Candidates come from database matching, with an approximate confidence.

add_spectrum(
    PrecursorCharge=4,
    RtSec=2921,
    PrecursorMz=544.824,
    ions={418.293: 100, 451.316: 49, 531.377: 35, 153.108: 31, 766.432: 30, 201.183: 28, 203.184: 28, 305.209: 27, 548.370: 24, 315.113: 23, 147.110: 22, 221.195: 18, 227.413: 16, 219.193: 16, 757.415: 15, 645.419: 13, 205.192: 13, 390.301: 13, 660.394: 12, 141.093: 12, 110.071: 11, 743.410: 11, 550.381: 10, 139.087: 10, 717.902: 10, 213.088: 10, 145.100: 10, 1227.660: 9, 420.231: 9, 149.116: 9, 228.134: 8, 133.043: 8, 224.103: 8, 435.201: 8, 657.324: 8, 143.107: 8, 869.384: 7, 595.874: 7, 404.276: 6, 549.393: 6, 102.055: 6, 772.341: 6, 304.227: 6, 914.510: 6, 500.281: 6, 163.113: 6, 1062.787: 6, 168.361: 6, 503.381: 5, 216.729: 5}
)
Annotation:
451.32: y1
550.38: y2
595.87: y7++
660.39: y8++
717.90: y9++
766.43: y10++
418.29: b1
531.38: b2
645.42: b3
757.42: b10++
390.30: a1
503.38: a2
102.06: immonium E
305.21: tag ion
ID: (+304.21)-LLNPDELREEIVK(+304.21) - 99%
Modified residues: an iTRAQ 8-plex tag on the N-terminus and an iTRAQ 8-plex tag on K13
Formula: C83[13C]14H166N24[15N]2O29
Theoretical neutral mass: 2175.2724 Da
Share of listed intensity explained: 44%
Bonds covered: 9 of 12
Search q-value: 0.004
Precursor neutral mass: 2175.267 Da
Order not shown by the fragments: L7-E10

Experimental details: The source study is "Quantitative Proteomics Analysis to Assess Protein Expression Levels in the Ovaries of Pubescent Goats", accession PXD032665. Source organism: Capra hircus. Recorded for this sample: strain: Anhui white goat; material: ovary; itraq mix: prepubertal and pubertal ovaries. Cleavage enzyme: trypsin. The mass spectrometer was Q Exactive HF.